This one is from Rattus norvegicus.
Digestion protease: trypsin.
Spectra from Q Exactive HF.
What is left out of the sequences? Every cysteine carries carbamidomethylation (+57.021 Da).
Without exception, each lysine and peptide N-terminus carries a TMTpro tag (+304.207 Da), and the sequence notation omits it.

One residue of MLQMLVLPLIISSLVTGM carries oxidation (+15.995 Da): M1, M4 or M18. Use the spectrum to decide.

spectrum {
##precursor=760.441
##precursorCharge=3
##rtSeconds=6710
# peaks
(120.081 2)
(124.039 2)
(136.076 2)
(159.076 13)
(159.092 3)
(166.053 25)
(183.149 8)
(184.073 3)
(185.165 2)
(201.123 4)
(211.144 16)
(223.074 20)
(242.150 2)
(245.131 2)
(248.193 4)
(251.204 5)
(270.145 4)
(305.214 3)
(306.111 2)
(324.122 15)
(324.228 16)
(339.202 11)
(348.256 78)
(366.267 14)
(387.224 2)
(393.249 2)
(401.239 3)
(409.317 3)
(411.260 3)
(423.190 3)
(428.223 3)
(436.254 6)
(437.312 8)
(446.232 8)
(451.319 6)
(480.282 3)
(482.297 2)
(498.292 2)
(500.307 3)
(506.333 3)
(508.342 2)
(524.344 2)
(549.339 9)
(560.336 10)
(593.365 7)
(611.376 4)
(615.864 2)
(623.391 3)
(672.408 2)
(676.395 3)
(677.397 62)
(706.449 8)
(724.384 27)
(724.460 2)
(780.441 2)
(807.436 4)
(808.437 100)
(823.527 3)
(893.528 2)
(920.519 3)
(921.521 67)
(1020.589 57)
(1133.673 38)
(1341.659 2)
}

Ion evidence (b(4) at 808.437, b(5) at 921.521 and b(6) at 1020.589) fits M18, not M4. The site that agrees with b(3) at 677.397, b(4) at 808.437 and b(5) at 921.521 is M18 and not M1. The site is M18, and the peptide is written MLQMLVLPLIISSLVTGM(+15.99).

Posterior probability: 0.99
Ion assignments: 166.053 -> y(1), 223.074 -> y(2), 324.122 -> y(3), 423.190 -> y(4), 436.254 -> b(1), 549.339 -> b(2), 677.397 -> b(3), 808.437 -> b(4), 921.521 -> b(5), 1020.589 -> b(6), 1133.673 -> b(7), 159.076 -> y(2)-CH4SO, 306.111 -> y(3)-H2O, 780.441 -> a(4), 893.528 -> a(5), 183.149 -> internal-LP-CO, 201.123 -> internal-IS, 211.144 -> internal-LP, 242.150 -> internal-LQ, 245.131 -> internal-ML, 324.228 -> internal-LPL, 387.224 -> internal-SSLV, 401.239 -> internal-IISS, 437.312 -> internal-LPLI, 524.344 -> internal-PLIIS, 611.376 -> internal-PLIISS, 305.214 -> whole tag